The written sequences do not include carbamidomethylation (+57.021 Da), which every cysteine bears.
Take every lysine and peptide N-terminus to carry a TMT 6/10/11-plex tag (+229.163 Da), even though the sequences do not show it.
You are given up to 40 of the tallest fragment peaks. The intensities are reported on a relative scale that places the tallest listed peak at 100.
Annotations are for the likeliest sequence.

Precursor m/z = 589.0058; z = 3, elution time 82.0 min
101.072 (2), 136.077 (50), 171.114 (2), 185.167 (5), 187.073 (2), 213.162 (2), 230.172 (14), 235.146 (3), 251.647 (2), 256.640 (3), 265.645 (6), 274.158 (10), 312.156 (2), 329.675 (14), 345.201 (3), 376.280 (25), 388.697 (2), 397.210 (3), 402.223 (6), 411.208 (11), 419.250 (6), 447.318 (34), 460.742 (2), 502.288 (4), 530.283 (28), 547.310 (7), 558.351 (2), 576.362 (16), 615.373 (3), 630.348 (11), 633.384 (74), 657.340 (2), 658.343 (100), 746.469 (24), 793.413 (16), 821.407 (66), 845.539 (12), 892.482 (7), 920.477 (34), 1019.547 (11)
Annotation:
- 376.280: y1 +K
- 447.318: y2 +A
- 576.362: y3 +E
- 633.384: y4 +G
- 746.469: y5 +L
- 845.539: y6 +V
- 345.201: b1 +D
- 402.223: b2 +G
- 530.283: b3 +Q
- 658.343: b4 +Q
- 821.407: b5 +Y
- 920.477: b6 +V
- 1019.547: b7 +V
- 558.351: y3-H2O
- 615.373: y4-H2O
- 502.288: a3
- 630.348: a4
- 793.413: a5
- 892.482: a6
- 171.114: int(LG)
- 185.167: int(VL-CO)
- 187.073: int(GE)
- 213.162: int(VL)
- 101.072: imm(Q)
- 136.077: imm(Y)
- 230.172: cleaved tag
Peptide call: DGQQYVVLGEAK
Reliability: almost certain, 99%
Elemental formula: C73[13C]8H131N17[15N]2O24 | Theoretical neutral mass: 1763.9823 Da | Precursor error: +7.5 ppm | Backbone bonds with an ion: 11 of 11 | Organism: Desulfitobacterium hafniense | Neutral mass: 1763.996 Da | Order taken from the database: none

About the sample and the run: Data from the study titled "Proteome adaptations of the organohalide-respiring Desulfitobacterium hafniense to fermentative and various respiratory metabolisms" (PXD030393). The sample analysed here came from Desulfitobacterium hafniense DCB-2. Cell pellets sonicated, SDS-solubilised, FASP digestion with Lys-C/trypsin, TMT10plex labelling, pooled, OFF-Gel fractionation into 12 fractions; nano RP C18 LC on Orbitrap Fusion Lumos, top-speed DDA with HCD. Sample details: strain: DCB-2; material: cells; extract: OFF-Gel peptide fraction; fraction: 01. Peptides were generated by digestion with trypsin. The spectra come from Orbitrap Fusion Lumos, and fragmentation was by HCD.